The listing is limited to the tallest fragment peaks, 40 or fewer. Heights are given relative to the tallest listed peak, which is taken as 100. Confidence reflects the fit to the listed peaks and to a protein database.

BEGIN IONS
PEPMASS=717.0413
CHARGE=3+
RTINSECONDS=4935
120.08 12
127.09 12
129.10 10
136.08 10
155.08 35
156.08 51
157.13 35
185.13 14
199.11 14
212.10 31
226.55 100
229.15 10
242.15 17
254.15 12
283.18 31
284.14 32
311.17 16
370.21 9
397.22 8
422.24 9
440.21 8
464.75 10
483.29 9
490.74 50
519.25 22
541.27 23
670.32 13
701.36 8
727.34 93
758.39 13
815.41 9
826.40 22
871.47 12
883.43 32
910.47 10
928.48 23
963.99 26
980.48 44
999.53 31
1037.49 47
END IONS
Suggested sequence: AIGAGLAM[+15.9949]GIGAIGPGVGEGSIGAH, high
Chemical formula: C92H153N27O30S
Theoretical neutral mass: 2148.0997 Da
Precursor mass error: +1.1 ppm
Share of listed intensity explained: 75%
Bonds covered: 19 of 24
Protein: ATP synthase subunit c (atpE, A0ABX5QTZ1)
Measured neutral mass: 2148.102 Da
Specificity: one end was not made by the enzyme
Stretches of unproven order: A1-I2, A4-G5, A7-M8, G20-S21, G23-A24
Fragment ions: y8 (727.34), y1 (156.08), y11²⁺ (490.74), y12 (1037.49), y11 (980.48), GP internal (155.08), a2 (157.13), y3 (284.14), y10 (883.43), b12 (999.53), GPG internal (212.10), y6 (541.27), b11 (928.48), y12²⁺ (519.25), y9 (826.40), b3 (242.15), GPGV internal (311.17), b2 (185.13), b9 (758.39), y7 (670.32), GP-CO internal (127.09), PGV internal (254.15), b10 (871.47), b11-H2O (910.47), b6 (483.29), b5 (370.21), PGVGE internal (440.21), y4 (397.22), b8 (701.36)

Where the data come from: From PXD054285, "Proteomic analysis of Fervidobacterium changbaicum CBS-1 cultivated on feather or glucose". The biological material was derived from Fervidobacterium changbaicum. Comparative shotgun proteomics of the thermophilic bacterium Fervidobacterium changbaicum CBS-1 grown anaerobically on chicken feather or glucose as sole carbon source. Cellular proteome and exoproteome were analysed to find enzymes involved in feather keratin degradation. Recorded for this sample: strain: CBS-1; genome: CP026721. Proteolysis: trypsin. Spectra were acquired on Orbitrap Exploris 480.